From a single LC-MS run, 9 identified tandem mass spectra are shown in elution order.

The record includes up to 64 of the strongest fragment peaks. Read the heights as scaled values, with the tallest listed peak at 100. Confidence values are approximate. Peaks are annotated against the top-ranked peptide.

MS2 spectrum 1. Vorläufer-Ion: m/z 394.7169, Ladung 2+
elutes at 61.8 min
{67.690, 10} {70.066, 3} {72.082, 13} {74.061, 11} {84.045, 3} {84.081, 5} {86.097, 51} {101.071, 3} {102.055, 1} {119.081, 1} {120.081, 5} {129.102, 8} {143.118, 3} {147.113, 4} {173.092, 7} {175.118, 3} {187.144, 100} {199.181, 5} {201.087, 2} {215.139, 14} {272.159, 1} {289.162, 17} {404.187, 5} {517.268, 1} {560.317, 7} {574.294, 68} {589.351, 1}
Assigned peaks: y(1) at 175.118, y(3) at 289.162, y(4) at 404.187, y(5) at 517.268, y(6) at 574.294, b(2) at 215.139, b(3) at 272.159, a(1) at 74.061, a(2) at 187.144, imm L/I at 86.097
Candidate peptides:
1) TLGLDGGR [very strong]
Calculated monoisotopic mass: 787.4188 Da | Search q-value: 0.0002 | Species: Pseudomonas putida

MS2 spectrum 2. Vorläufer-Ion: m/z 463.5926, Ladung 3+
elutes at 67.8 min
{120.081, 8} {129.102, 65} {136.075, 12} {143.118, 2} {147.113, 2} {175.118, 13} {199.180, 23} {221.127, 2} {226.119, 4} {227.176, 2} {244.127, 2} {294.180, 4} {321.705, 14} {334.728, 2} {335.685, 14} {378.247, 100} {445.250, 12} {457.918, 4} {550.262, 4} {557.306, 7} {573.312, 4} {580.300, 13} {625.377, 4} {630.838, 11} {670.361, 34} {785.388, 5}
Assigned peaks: y(1) at 175.118, y(4) at 445.250, y(5) at 573.312, y(6) at 670.361, y(6)^2+ at 335.685, y(7) at 785.388, y(10)^2+ at 557.306, y(11)^2+ at 630.838, b(5)-NH3^2+ at 294.180, p-NH3^3+ at 457.918, imm F at 120.081
Candidate peptides:
1) KFSLKDPQGNVR [very strong]
Calculated monoisotopic mass: 1387.7572 Da | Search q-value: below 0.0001 | Species: Pseudomonas putida

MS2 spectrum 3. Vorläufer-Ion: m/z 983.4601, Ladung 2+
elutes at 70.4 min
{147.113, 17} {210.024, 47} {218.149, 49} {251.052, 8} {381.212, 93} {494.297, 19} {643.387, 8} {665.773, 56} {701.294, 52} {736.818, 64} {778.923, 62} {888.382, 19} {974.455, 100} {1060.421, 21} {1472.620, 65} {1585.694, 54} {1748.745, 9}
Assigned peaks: y(1) at 147.113, y(2) at 218.149, y(3) at 381.212, y(4) at 494.297, b(8) at 888.382, b(10) at 1060.421, b(13)^2+ at 665.773, b(14)^2+ at 701.294, b(15) at 1472.620, b(15)^2+ at 736.818, b(16) at 1585.694, b(17) at 1748.745, p-H2O^2+ at 974.455
Candidate peptides:
1) EAEETRGDGDAQAAAIYAK [strong]
Calculated monoisotopic mass: 1964.9076 Da | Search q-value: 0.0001 | Species: Pseudomonas putida

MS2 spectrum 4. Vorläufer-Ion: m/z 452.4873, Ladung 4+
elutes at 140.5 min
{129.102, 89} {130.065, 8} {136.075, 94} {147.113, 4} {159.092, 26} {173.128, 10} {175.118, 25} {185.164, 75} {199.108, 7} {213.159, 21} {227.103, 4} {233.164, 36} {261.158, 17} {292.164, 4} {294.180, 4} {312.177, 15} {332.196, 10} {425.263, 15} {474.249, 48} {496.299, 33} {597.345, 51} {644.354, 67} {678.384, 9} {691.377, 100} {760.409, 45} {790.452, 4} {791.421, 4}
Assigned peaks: y(1) at 175.118, y(2) at 312.177, y(3) at 425.263, y(4) at 496.299, y(5) at 597.345, y(6) at 760.409, b(2) at 292.164, imm Y at 136.075, imm W at 159.092
Candidate peptides:
1) YKPGTWNSLYTAIHR [very strong]
Calculated monoisotopic mass: 1805.9213 Da | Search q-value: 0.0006 | Species: Pseudomonas putida

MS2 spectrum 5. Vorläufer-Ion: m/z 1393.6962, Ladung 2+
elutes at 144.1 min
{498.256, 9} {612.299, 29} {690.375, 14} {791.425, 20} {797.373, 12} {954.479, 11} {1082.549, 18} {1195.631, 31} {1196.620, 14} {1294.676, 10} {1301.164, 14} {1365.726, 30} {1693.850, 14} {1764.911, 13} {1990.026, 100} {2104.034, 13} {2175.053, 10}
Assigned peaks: y(8) at 690.375, y(9) at 791.425, y(10) at 954.479, y(11) at 1082.549, y(12) at 1195.631, y(13) at 1294.676, y(14) at 1365.726, y(17) at 1693.850, y(18) at 1764.911, y(20) at 1990.026, y(21) at 2104.034, y(26)^2+ at 1301.164, b(6) at 612.299, b(8) at 797.373, internal-PVTEA at 498.256
Candidate peptides:
1) GQPVTEANPQANDVAVLQYTGGTTGVAK [strong]
Calculated monoisotopic mass: 2785.3883 Da | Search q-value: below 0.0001 | Species: Pseudomonas putida

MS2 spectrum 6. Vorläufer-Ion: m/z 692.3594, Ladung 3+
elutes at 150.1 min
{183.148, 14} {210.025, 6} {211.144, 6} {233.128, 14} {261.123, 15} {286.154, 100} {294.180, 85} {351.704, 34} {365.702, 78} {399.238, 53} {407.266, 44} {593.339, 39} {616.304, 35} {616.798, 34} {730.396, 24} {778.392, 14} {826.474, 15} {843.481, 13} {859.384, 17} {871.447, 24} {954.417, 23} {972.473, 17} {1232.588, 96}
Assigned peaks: y(5) at 616.304, y(7) at 859.384, y(8) at 972.473, y(10) at 1232.588, y(10)^2+ at 616.798, b(5) at 593.339, b(6) at 730.396, b(6)^2+ at 365.702, b(7) at 843.481, internal-IP-CO at 183.148, internal-IP at 211.144, internal-PY-CO at 233.128, internal-PY at 261.123
Candidate peptides:
1) HTIQLHIPYLQDSPQER [strong]
Calculated monoisotopic mass: 2074.0596 Da | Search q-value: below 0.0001 | Species: Pseudomonas putida

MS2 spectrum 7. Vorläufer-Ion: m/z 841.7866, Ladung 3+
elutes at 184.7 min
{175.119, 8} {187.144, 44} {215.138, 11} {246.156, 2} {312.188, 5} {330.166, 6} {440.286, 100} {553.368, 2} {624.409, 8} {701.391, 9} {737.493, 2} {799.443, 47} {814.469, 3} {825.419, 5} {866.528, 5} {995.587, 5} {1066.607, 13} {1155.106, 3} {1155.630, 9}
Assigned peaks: y(4) at 440.286, y(5) at 553.368, y(6) at 624.409, y(7) at 737.493, y(8) at 866.528, y(9) at 995.587, y(10) at 1066.607, y(21)^2+ at 1155.106, b(2) at 215.138, b(3) at 330.166, a(2) at 187.144
Candidate peptides:
1) TLDEAETIKNTQLAEELALPPVK [strong]
Calculated monoisotopic mass: 2522.3479 Da | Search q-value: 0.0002 | Species: Pseudomonas putida

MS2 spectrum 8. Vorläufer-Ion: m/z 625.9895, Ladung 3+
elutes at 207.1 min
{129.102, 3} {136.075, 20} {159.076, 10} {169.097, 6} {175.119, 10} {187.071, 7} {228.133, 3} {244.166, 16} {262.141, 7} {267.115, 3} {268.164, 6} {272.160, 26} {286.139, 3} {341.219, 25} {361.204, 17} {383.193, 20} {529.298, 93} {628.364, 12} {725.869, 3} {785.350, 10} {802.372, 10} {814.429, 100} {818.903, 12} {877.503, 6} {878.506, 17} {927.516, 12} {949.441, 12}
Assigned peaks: y(2) at 262.141, y(3) at 361.204, y(5) at 529.298, y(6) at 628.364, y(8) at 814.429, y(9) at 927.516, b(3) at 286.139, b(8) at 802.372, b(9) at 949.441, b(8)-NH3 at 785.350, a(2) at 129.102, internal-SA at 159.076, internal-PA at 169.097, internal-GE at 187.071, internal-LN at 228.133, internal-VPA at 268.164, internal-GEVP at 383.193
Candidate peptides:
1) VGESAMLNFIGEVPAVDK [strong]
Calculated monoisotopic mass: 1874.9448 Da | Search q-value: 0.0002 | Species: Pseudomonas putida

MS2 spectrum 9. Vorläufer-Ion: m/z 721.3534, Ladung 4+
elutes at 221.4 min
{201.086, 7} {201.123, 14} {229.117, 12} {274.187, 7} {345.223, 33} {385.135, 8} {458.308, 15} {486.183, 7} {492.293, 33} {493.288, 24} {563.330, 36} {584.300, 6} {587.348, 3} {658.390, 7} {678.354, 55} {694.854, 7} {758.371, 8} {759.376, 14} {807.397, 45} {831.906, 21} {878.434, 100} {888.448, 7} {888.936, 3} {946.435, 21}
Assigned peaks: y(2) at 274.187, y(3) at 345.223, y(4) at 492.293, y(5) at 563.330, y(6) at 678.354, y(7) at 807.397, y(8) at 878.434, b(5) at 493.288, b(11)^2+ at 584.300, b(14)^2+ at 758.371, b(15)^2+ at 831.906, b(18)^2+ at 946.435, internal-AE at 201.086, internal-LD-CO at 201.123, internal-LD at 229.117
Candidate peptides:
1) AKGHVPFLDMAYQGFGDGIAEDAFAVR [strong]
Calculated monoisotopic mass: 2881.3857 Da | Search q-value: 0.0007 | Species: Pseudomonas putida

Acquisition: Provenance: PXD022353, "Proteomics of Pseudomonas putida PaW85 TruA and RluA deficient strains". Derived from Pseudomonas putida KT2440. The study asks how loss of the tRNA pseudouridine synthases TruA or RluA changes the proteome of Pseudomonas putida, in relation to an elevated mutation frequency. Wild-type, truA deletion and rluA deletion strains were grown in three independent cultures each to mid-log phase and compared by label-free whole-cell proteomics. Sample details: strain: PaW85 (KT2440 isogenic); material: whole cells; genotype: wild type; medium: M9 glucose + casamino acids; time: mid-log phase. Digest: trypsin. Spectra from LTQ Orbitrap XL.